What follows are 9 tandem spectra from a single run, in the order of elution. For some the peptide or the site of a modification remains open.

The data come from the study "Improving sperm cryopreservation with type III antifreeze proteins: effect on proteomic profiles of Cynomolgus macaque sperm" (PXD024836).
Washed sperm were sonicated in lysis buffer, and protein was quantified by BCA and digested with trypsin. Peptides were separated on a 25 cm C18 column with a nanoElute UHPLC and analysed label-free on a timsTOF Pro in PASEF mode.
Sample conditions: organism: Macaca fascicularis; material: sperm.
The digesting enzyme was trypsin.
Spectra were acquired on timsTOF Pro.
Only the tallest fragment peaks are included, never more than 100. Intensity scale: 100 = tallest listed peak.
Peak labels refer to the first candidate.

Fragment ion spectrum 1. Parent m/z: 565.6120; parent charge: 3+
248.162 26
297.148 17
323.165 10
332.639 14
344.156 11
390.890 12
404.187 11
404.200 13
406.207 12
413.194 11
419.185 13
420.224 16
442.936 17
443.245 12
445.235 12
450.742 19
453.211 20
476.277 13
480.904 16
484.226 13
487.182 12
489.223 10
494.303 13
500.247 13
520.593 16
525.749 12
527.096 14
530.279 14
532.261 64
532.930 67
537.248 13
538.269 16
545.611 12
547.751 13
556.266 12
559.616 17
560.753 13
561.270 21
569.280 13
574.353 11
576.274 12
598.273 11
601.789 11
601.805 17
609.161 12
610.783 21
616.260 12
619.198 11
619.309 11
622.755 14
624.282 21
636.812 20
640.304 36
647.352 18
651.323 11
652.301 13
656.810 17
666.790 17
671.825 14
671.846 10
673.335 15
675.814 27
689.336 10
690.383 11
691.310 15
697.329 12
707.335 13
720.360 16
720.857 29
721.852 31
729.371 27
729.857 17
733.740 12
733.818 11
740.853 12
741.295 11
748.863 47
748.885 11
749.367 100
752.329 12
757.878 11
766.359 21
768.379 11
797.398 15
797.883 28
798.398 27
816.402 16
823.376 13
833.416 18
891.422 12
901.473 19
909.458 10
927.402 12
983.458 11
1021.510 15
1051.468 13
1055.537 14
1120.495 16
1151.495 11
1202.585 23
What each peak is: [(248.162, "y2 +TK"), (574.353, "y5 +VQV"), (450.742, "y8++ +QT(-18.01)D"), (671.846, "y12++"), (720.360, "y13++ +P"), (748.885, "y14++ +G"), (797.398, "y15++ +P"), (610.783, "b12++"), (406.207, "b5-H2O"), (640.304, "b7-H2O"), (453.211, "b9-H2O++"), (601.789, "b12-H2O++"), (766.359, "b15-NH3++"), (559.616, "prec-H2O+++")]
Peptide: TPGPAAYHQT(-18.01)DVQVTK
Conf.: outside chance, 30%
Alternatives: TPGPAAYHQTD(-18.01)VQVTK [outside chance, 20%]; T(-18.01)PGPAAYHQTDVQVTK [outside chance, 15%]; something unlisted [outside chance, 35%]
These differ only in where the modification sits.

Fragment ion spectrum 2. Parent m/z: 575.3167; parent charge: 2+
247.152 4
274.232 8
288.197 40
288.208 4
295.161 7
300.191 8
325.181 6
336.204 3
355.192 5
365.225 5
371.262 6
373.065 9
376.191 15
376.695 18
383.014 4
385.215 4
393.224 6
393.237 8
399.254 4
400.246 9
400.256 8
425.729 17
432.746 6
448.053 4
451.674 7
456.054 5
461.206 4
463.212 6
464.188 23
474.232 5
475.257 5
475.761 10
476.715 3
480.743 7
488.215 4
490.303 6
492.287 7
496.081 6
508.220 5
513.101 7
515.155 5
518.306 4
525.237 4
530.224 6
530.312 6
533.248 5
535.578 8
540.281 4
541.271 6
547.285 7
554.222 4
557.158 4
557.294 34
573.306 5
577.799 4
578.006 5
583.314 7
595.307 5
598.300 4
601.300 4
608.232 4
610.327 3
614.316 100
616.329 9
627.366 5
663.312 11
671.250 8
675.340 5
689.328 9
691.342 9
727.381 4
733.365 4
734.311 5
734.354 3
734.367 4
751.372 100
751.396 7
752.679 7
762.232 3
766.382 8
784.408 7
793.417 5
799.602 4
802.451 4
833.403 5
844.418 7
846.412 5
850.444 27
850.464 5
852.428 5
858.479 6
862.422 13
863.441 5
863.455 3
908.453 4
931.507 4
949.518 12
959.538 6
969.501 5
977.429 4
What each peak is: [(288.208, "y2 +LR"), (557.294, "y5 +PGD"), (614.316, "y6 +G"), (751.396, "y7 +H"), (376.191, "y7++"), (850.444, "y8 +V"), (425.729, "y8++"), (949.518, "y9 +V"), (475.257, "y9++"), (300.191, "b3 +SLV"), (399.254, "b4 +V"), (862.422, "b9"), (385.215, "y3-H2O"), (540.281, "y5-NH3"), (733.365, "y7-H2O"), (734.354, "y7-NH3"), (833.403, "y8-NH3"), (931.507, "y9-H2O"), (518.306, "b5-H2O"), (844.418, "b9-H2O"), (371.262, "a4")]
Peptide: SLVVHGPGDLR
Conf.: favoured, 80%
Alternatives: SLVVHGPGDIR [outside chance, 15%]
Leucine and isoleucine cannot be told apart here.

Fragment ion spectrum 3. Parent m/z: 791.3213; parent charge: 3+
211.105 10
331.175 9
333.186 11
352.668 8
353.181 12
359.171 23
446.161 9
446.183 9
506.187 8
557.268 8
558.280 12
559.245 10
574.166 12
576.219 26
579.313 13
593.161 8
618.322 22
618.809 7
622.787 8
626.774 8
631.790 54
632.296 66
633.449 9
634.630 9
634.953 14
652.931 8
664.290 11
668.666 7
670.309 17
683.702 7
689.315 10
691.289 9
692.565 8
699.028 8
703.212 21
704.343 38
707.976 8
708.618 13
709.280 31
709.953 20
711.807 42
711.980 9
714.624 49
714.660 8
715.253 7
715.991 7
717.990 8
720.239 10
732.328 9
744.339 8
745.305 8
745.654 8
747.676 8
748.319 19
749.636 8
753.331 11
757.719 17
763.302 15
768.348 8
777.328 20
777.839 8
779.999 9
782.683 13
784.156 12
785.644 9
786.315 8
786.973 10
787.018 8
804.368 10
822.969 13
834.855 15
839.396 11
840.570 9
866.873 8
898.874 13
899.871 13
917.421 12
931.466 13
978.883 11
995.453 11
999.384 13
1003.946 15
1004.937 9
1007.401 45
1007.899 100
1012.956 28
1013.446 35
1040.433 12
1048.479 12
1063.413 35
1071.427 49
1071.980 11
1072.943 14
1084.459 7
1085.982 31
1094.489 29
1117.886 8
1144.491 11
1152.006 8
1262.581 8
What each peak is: [(333.186, "y3 +GTR"), (557.268, "y5 +SH"), (704.343, "y6 +F"), (352.668, "y6++"), (931.466, "y8 +NL"), (1262.581, "y11 +PSM(+15.99)"), (631.790, "y11++"), (711.807, "y12++ +C(+57.02)"), (777.328, "y13++ +M"), (898.874, "y15++ +EN"), (978.883, "y16++ +C(+57.02)"), (1007.401, "y17++ +G"), (1071.427, "y18++ +Q"), (359.171, "b3 +MVQ"), (576.219, "b5 +GC(+57.02)"), (622.787, "y11-H2O++"), (866.873, "y15-CH4SO++"), (331.175, "a3"), (785.644, "prec-NH3+++"), (559.245, "int PSM(+15.99)NL"), (632.296, "y11++ isotope"), (1007.899, "y17++ isotope")]
Peptide: MVQGC(+57.02)ENMC(+57.02)PSM(+15.99)NLFSHGTR
Conf.: secure, 99%
PTMs: carbamidomethylation on C5, carbamidomethylation on C9 and oxidation on M12; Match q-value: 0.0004; Termini: one end was not made by the enzyme

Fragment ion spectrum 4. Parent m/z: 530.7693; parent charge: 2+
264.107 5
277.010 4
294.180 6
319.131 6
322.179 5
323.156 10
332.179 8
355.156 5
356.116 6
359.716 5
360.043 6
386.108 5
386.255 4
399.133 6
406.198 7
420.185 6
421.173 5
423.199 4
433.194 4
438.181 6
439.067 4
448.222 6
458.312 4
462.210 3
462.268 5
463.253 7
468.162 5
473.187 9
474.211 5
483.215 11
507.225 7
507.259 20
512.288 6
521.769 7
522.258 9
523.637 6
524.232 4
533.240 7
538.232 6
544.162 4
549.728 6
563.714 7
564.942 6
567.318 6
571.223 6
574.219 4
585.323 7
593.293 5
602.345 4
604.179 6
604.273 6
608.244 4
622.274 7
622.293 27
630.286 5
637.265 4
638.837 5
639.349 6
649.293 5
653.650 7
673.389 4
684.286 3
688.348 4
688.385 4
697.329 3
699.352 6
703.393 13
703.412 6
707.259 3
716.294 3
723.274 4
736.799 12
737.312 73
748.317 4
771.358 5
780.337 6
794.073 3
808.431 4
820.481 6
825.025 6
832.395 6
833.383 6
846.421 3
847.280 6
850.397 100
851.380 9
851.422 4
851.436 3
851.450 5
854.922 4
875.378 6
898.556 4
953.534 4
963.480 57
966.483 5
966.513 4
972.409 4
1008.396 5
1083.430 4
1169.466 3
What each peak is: [(322.179, "y2 +FR"), (507.259, "y4 +GQ"), (622.293, "y5 +D"), (737.312, "y6 +D"), (850.397, "y7 +L"), (963.480, "y8 +L"), (604.273, "y5-H2O"), (832.395, "y7-H2O"), (833.383, "y7-NH3"), (593.293, "b6-H2O"), (521.769, "prec-H2O++"), (522.258, "prec-NH3++")]
Peptide: PLLDDGQFR
Conf.: secure, 99%
PTMs: none; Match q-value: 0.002

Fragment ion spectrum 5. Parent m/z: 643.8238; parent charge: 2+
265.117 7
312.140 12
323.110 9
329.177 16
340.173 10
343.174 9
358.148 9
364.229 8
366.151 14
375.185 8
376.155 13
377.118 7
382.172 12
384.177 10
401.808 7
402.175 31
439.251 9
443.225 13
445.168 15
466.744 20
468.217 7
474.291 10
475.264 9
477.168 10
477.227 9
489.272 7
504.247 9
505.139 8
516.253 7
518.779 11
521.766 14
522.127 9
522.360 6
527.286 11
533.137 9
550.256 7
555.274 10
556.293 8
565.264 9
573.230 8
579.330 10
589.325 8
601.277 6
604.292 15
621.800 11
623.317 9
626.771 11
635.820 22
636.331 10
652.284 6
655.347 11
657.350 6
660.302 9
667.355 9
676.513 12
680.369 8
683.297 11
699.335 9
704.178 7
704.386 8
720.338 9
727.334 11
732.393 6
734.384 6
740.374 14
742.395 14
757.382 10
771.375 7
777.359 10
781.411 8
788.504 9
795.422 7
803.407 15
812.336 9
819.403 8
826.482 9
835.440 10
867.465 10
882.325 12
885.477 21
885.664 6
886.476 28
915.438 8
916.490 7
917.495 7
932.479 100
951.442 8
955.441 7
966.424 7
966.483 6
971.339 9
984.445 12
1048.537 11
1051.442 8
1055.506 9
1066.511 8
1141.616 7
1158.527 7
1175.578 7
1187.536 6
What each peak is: [(489.272, "y4"), (885.477, "y8"), (265.117, "b2 +YT"), (402.175, "b3 +H"), (727.334, "b6 +PEV"), (984.445, "b8 +AW"), (867.465, "y8-H2O"), (699.335, "a6")]
Peptide: YTHPEVAWVGK
Conf.: uncertain, 60%
Alternatives: something unlisted [uncertain, 40%]

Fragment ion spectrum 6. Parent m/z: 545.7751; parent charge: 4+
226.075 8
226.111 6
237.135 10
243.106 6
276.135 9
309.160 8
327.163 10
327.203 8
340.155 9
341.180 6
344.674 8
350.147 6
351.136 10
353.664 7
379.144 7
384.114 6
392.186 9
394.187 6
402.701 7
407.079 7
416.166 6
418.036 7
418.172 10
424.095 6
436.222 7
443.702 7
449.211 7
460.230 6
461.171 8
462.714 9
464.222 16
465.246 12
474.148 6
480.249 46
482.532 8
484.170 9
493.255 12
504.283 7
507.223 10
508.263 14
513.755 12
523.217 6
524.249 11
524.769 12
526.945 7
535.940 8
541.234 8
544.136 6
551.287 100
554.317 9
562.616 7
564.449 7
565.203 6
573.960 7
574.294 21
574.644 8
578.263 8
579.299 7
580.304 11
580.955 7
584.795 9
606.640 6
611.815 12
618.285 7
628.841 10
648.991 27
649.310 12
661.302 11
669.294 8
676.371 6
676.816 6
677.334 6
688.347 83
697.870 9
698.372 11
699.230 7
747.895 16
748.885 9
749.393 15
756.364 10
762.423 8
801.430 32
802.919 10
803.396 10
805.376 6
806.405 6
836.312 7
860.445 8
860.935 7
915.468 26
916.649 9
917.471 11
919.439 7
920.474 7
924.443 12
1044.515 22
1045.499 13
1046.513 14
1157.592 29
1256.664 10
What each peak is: [(480.249, "y4"), (551.287, "y5 +A"), (688.347, "y6 +H"), (344.674, "y6++"), (801.430, "y7 +L"), (915.468, "y8 +N"), (1044.515, "y9 +E"), (1157.592, "y10 +I"), (579.299, "y10++"), (1256.664, "y11 +V"), (628.841, "y11++"), (465.246, "y12+++ +H"), (747.895, "y13++ +T"), (860.445, "y15++ +PQ"), (573.960, "y15+++"), (917.471, "y16++ +N"), (924.443, "b8"), (462.714, "b8++"), (392.186, "y3-NH3"), (513.755, "y9-H2O++"), (802.919, "y14-H2O++"), (803.396, "y14-NH3++"), (1046.513, "y18-NH3++"), (541.234, "b5-NH3"), (669.294, "b6-NH3"), (806.405, "b14-H2O++"), (243.106, "int QN"), (327.163, "int PQT"), (464.222, "int PQTH"), (676.371, "int PQTHVI")]
Peptide: AFQNPQTHVIENLHAAAYR
Conf.: secure, 99%
PTMs: none; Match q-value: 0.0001; Termini: one end was not made by the enzyme

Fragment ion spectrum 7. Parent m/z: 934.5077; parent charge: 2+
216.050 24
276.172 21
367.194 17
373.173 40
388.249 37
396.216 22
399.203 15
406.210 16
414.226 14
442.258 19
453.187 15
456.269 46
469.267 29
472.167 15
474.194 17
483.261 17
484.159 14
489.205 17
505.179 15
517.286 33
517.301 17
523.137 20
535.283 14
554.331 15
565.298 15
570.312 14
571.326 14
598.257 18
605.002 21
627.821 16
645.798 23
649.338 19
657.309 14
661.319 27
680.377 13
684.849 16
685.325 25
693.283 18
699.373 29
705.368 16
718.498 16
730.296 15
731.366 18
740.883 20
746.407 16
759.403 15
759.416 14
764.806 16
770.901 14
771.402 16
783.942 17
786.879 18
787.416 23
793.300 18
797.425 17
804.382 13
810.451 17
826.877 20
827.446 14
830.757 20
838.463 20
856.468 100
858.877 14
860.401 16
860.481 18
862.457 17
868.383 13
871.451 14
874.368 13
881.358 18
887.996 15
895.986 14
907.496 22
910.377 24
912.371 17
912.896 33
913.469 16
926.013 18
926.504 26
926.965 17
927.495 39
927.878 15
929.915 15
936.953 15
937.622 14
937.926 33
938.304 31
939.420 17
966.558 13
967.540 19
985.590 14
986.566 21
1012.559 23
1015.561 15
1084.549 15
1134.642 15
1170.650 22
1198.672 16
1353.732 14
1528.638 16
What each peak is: [(388.249, "y3 +LQK"), (517.301, "y4 +E"), (759.416, "y6 +IE"), (856.468, "y7 +P"), (1170.650, "y9 +WK"), (770.901, "y12++ +NQQ"), (827.446, "y13++ +I"), (442.258, "b4"), (570.312, "b5 +Q"), (1012.559, "b8 +QWK"), (740.883, "b12++"), (797.425, "b13++ +L"), (838.463, "y7-H2O"), (966.558, "y8-H2O"), (967.540, "y8-NH3"), (705.368, "y11-NH3++"), (680.377, "b6-H2O"), (926.013, "prec-NH3++"), (771.402, "y12++ isotope")]
Peptide: ITINQQWKPIEELQK
Conf.: secure, 99%
PTMs: none; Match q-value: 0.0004; Termini: one end was not made by the enzyme

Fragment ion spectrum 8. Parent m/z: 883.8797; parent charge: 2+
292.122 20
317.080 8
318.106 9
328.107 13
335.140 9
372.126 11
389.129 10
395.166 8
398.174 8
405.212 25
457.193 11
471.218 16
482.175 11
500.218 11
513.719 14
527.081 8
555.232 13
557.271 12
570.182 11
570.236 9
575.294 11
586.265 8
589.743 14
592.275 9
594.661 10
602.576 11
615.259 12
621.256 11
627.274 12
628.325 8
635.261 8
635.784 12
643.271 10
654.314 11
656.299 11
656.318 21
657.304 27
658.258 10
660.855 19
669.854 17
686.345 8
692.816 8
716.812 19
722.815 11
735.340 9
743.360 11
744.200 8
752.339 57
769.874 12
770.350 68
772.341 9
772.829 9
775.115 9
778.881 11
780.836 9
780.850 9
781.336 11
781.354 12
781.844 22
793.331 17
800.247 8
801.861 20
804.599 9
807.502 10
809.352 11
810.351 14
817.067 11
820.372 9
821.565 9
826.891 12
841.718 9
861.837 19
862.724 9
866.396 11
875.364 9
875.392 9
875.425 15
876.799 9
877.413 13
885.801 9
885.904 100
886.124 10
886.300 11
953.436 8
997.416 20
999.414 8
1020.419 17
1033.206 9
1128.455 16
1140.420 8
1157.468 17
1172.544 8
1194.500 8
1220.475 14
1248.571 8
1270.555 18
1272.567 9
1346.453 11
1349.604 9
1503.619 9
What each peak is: [(335.140, "y3 +QGM"), (997.416, "y8"), (656.318, "b5"), (770.350, "b6 +N"), (716.812, "b11++"), (780.850, "b12++ +Q"), (809.352, "b13++ +G"), (318.106, "y3-NH3"), (752.339, "b6-H2O"), (570.236, "b9-NH3++"), (772.341, "b12-NH3++"), (628.325, "a5"), (875.364, "prec-NH3++"), (781.354, "b12++ isotope")]
Peptide: SREPWNPC(+57.02)ELYQGM
Conf.: uncertain, 45%
Alternatives: something unlisted [uncertain, 55%]

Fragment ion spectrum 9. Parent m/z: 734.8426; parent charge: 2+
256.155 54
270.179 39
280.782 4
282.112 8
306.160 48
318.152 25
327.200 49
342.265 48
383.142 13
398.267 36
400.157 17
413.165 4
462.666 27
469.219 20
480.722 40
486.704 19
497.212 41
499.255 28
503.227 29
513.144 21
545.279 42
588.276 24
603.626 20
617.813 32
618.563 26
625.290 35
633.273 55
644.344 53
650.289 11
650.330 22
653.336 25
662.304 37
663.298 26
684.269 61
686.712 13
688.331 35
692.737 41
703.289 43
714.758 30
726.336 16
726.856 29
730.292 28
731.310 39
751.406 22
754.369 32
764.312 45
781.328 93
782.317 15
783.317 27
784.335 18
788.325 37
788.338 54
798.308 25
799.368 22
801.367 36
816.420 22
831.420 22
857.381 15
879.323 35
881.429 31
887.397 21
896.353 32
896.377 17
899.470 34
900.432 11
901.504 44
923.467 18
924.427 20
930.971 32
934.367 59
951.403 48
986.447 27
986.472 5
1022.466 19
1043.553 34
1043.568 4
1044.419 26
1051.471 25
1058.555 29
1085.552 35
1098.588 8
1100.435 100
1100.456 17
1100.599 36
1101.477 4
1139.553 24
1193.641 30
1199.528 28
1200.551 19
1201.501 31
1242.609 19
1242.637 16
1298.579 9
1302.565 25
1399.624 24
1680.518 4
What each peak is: [(400.157, "y3 +SYM"), (684.269, "y5 +HF"), (781.328, "y6 +P"), (896.353, "y7 +D"), (1100.456, "y9 +GF"), (1199.528, "y10 +V"), (1298.579, "y11 +V"), (270.179, "b3 +AVV"), (726.336, "prec-NH3++")]
Peptide: AVVVGFDPHFSYM
Conf.: favoured, 80%
Alternatives: something unlisted [outside chance, 20%]